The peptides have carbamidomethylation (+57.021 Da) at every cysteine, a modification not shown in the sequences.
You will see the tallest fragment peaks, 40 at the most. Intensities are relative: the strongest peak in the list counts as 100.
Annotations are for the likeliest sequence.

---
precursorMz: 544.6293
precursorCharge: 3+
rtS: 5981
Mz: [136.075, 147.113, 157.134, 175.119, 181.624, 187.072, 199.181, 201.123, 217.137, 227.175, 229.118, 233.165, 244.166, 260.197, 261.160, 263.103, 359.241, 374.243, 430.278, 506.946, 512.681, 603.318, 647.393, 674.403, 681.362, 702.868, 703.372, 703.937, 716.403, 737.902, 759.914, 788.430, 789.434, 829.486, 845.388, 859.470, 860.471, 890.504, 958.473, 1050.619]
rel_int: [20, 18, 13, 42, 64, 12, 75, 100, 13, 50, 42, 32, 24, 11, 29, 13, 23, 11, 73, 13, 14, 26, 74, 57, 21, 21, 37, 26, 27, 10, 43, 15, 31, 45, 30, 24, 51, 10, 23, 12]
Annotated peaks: y1 175.119; y3 359.241; y4 430.278; y6 674.403; b2 227.175; b8 845.388; b9 958.473; a2 199.181
Interpretation: LLDTGETDLMLAALR
Probability correct: 90%
Mods: none | Elemental formula: C70H122N18O24S | Monoisotopic mass: 1630.8600 Da | Matched intensity: 29% | Backbone bonds with an ion: 6 of 14 | Stretches of unproven order: D3-D8, M10-L11, A13-L14

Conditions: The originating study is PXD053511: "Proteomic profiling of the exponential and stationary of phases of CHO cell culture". Sample origin: Cricetulus griseus. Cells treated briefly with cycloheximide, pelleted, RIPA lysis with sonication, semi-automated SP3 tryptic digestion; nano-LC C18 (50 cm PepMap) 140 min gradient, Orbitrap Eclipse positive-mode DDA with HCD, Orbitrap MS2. The sample: strain: CHO-K1GS (non-antibody producing); material: cell pellet; medium: CD FortiCHO with 4 mM L-glutamine; treatment: cycloheximide before harvest; dose: 100 µg/ml for 5 min; time: 96 h (exponential phase). Digest: trypsin. Run on Orbitrap Eclipse, fragmented with HCD.